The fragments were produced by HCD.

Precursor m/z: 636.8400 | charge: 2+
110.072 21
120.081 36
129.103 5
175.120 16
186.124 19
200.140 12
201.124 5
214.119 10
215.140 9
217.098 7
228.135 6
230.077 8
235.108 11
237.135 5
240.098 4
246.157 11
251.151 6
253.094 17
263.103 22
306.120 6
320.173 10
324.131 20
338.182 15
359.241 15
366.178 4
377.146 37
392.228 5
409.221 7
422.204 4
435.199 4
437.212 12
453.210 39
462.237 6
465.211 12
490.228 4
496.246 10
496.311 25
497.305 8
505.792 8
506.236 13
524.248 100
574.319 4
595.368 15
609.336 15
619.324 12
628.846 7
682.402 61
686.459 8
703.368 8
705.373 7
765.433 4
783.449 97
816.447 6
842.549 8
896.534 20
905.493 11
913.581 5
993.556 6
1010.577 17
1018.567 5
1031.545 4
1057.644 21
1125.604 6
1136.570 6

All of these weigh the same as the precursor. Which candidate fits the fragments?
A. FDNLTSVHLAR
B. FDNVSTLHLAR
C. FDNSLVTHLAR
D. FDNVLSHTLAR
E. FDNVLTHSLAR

A - FDNLTSVHLAR. Counting the matched b and y ions gives 14 for A, 9 for B, 9 for C, 9 for D and 9 for E.

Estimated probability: 0.99
Annotated peaks:
m/z 110.072: imm(H)
m/z 120.081: imm(F)
m/z 175.120: y1
m/z 200.140: int. NL-CO
m/z 215.140: int. LT
m/z 228.135: int. NL
m/z 230.077: int. DN
m/z 235.108: a2
m/z 237.135: int. VH
m/z 246.157: y2
m/z 251.151: int. HL
m/z 263.103: b2
m/z 359.241: y3
m/z 377.146: b3
m/z 392.228: y7^2
m/z 462.237: a4
m/z 490.228: b4
m/z 505.792: y9^2
m/z 595.368: y5
m/z 682.402: y6
m/z 765.433: y7-H2O
m/z 783.449: y7
m/z 896.534: y8
m/z 993.556: y9-NH3
m/z 1010.577: y9
m/z 1125.604: y10